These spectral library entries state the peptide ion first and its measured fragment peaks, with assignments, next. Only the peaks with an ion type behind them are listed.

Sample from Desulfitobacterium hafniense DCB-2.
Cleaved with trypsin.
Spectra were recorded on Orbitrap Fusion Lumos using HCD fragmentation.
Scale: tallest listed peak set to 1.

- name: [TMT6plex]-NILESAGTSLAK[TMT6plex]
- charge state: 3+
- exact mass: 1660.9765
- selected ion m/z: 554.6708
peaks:
	{447.316, 1.00} y2
	{376.279, 0.51} y1
	{457.301, 0.43} b2
	{699.428, 0.41} b4
	{560.401, 0.32} y3
	{570.385, 0.32} b3
	{786.461, 0.30} b5
	{230.172, 0.30} cleaved tag
	{768.450, 0.21} b5-H2O
	{647.433, 0.20} y4
	{914.519, 0.13} b7
	{344.216, 0.11} b1
	{857.499, 0.11} b6
	{839.488, 0.09} b6-H2O
	{429.305, 0.07} a2
	{173.130, 0.07} int(SL-CO)
	{1085.591, 0.07} b9-H2O isotope
	{1084.597, 0.05} b9-H2O
	{805.502, 0.05} y6
	{159.078, 0.05} int(SA)
	{997.556, 0.04} b8-H2O
	{102.056, 0.04} Imm-E
	{201.125, 0.03} int(SL)
	{748.484, 0.03} y5
	{671.434, 0.03} a4
	{758.466, 0.03} a5
	{829.505, 0.03} a6
	{280.705, 0.03} y3++
$$$$
Posterior probability: 99%

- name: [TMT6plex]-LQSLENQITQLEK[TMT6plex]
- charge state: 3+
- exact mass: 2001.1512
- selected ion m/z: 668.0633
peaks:
	{800.477, 1.00} b5
	{505.322, 0.97} y2
	{847.515, 0.78} y5
	{618.407, 0.69} y3
	{671.434, 0.67} b4
	{558.349, 0.67} b3
	{1042.580, 0.66} b7
	{376.279, 0.65} y1
	{230.172, 0.52} cleaved tag
	{914.521, 0.51} b6
	{471.317, 0.34} b2
	{226.084, 0.30} int(EN-H2O)
	{746.466, 0.30} y4
	{540.339, 0.20} b3-H2O
	{343.257, 0.19} b1
	{230.115, 0.19} int(TQ)
	{729.440, 0.17} y4-NH3
	{243.110, 0.16} int(NQ)
	{643.438, 0.16} a4
	{1014.584, 0.14} a7
	{487.311, 0.14} y2-H2O
	{772.482, 0.13} a5
	{653.423, 0.12} b4-H2O
	{197.130, 0.11} int(IT-H2O)
	{244.094, 0.09} int(EN)
	{960.599, 0.09} y6
	{102.056, 0.09} Imm-E
	{1025.555, 0.09} b7-NH3
	{530.354, 0.08} a3
	{101.072, 0.08} Imm-Q
	{728.455, 0.08} y4-H2O
	{364.732, 0.08} y4-H2O++
	{1156.667, 0.08} b8 isotope
	{215.140, 0.07} int(IT)
	{1155.665, 0.07} b8
	{886.526, 0.06} a6
	{325.189, 0.06} int(QIT-H2O)
	{315.262, 0.06} a1
	{829.502, 0.04} y5-H2O
	{212.104, 0.04} int(TQ-H2O)
	{243.135, 0.03} int(LE)
	{896.510, 0.03} b6-H2O
	{343.200, 0.03} int(QIT)
	{1238.700, 0.03} b9-H2O
	{357.179, 0.03} int(LEN)
$$$$
Posterior probability: 99%

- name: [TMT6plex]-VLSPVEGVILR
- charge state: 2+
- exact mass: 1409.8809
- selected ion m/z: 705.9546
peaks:
	{230.172, 1.00} cleaved tag
	{1082.665, 0.98} y10
	{329.242, 0.94} b1
	{911.546, 0.56} b7
	{969.581, 0.51} y9
	{557.382, 0.50} y5
	{175.120, 0.50} y1
	{529.360, 0.49} b3
	{301.246, 0.49} a1
	{882.548, 0.45} y8
	{1010.616, 0.42} b8
	{442.327, 0.33} b2
	{854.527, 0.25} b6
	{482.265, 0.16} int(PVEGV)
	{725.483, 0.16} b5
	{511.349, 0.12} b3-H2O
	{271.179, 0.12} y2-NH3
	{1123.700, 0.12} b9
	{401.290, 0.10} y3
	{158.094, 0.10} y1-NH3
	{326.175, 0.08} int(PVE)
	{982.619, 0.08} a8
	{501.364, 0.08} a3
	{227.178, 0.07} int(IL)
	{288.205, 0.07} y2
	{414.332, 0.07} a2
	{187.073, 0.05} int(EG)
$$$$
Posterior probability: 99%